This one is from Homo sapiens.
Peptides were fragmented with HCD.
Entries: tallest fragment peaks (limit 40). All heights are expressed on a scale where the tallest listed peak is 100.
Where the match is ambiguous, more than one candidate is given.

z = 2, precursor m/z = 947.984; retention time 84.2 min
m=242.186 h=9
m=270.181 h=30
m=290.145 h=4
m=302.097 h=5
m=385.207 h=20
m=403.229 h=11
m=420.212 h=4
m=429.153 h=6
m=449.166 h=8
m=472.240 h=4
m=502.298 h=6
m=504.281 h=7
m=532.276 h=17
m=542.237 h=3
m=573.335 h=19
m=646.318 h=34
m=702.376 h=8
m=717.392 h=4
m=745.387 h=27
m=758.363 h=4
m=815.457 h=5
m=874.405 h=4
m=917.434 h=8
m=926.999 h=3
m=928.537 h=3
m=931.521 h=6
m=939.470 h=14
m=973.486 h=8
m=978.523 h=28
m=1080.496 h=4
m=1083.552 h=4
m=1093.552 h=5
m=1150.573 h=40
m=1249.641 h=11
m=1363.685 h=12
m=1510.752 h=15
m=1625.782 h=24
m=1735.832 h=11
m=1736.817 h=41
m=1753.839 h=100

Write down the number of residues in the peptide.
16 residues.

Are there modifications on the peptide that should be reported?
Yes, the peptide is modified: deamidation on Q11.

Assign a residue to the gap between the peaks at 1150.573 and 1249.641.
It works out to 99.068, which fits valine (V) (residue mass 99.068).

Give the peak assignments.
{"y2": 290.145, "y3": 403.229, "y4": 502.298, "y5": 573.335, "y6": 702.376, "y7": 815.457, "y8": 978.523, "y9": 1093.552, "y10": 1150.573, "y11": 1249.641, "y12": 1363.685, "y13": 1510.752, "y14": 1625.782, "p-NH3^2": 939.470}

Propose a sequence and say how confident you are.
LRDFNVGDYIQ[Deamidated]AVLDR
Conf.: 99%

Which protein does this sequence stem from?
Glycogen phosphorylase, liver form (PYGL, P06737), residues 255 to 270.

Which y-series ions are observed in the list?
y2, y3, y4, y5, y6, y7, y8, y9, y10, y11, y12, y13 and y14.

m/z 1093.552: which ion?
The peak at m/z 1093.552 comes from y9, that is, the last 9 residues (DYIQAVLDR), charge 1+.